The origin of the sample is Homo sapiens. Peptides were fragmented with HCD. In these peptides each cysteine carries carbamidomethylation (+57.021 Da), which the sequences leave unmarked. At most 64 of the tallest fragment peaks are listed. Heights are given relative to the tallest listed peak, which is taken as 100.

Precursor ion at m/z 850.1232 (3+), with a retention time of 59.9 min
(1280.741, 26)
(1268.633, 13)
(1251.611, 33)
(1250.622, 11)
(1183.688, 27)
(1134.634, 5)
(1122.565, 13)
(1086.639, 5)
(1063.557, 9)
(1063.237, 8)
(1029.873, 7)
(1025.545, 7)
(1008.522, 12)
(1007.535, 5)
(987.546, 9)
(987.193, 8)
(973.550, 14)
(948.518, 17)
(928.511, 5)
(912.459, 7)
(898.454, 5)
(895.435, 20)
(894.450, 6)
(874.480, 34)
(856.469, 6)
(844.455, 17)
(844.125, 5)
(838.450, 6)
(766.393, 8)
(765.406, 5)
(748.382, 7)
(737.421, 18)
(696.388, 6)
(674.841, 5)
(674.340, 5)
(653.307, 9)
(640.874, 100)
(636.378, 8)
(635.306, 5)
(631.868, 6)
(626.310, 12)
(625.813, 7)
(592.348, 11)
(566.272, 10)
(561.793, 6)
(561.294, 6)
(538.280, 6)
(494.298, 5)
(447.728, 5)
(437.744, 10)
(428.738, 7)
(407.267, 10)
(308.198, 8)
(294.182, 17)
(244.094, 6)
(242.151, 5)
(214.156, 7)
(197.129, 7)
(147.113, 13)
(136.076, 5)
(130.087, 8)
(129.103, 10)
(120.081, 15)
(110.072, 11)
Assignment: QLGFHSIELNEPPLVHTAASLFK 99%
Modified residues: none
Molecular formula: C118H182N30O33
Calculated mass: 2547.3486 Da
Precursor mass error: -0.3 ppm
Cleavages seen: 14 of 22
Source protein: Proteasome subunit beta type-6 (PSMB6, P28072)
Residues: 96-118
Organism: Homo sapiens
Ion assignments:
* 110.072 = Imm-H
* 120.081 = Imm-F
* 129.103 = y1-H2O
* 130.087 = y1-NH3
* 147.113 = y1
* 214.156 = a2
* 242.151 = b2
* 244.094 = int(NE)
* 294.182 = y2
* 308.198 = int(PPL)
* 407.267 = y3
* 428.738 = y8-H2O(2+)
* 437.744 = y8(2+)
* 447.728 = b8-H2O(2+)
* 494.298 = y4
* 561.294 = b10-H2O(2+)
* 561.793 = b10-H2O(2+) M+1
* 566.272 = b5-NH3
* 592.348 = y11(2+)
* 625.813 = b11-H2O(2+)
* 626.310 = b11-NH3(2+)
* 631.868 = y12-H2O(2+)
* 636.378 = y6
* 640.874 = y12(2+)
* 653.307 = b6-NH3
* 674.340 = b12-H2O(2+)
* 674.841 = b12-H2O(2+) M+1
* 696.388 = y13-H2O(2+)
* 737.421 = y7
* 765.406 = b7-H2O
* 766.393 = b7-NH3
* 844.125 = p-H2O(3+)
* 844.455 = p-NH3(3+)
* 856.469 = y8-H2O
* 874.480 = y8
* 894.450 = b8-H2O
* 895.435 = b8-NH3
* 912.459 = b8
* 973.550 = y9
* 1007.535 = b9-H2O
* 1008.522 = b9-NH3
* 1025.545 = b9
* 1086.639 = y10
* 1122.565 = b10-NH3
* 1183.688 = y11
* 1250.622 = b11-H2O
* 1251.611 = b11-NH3
* 1268.633 = b11
* 1280.741 = y12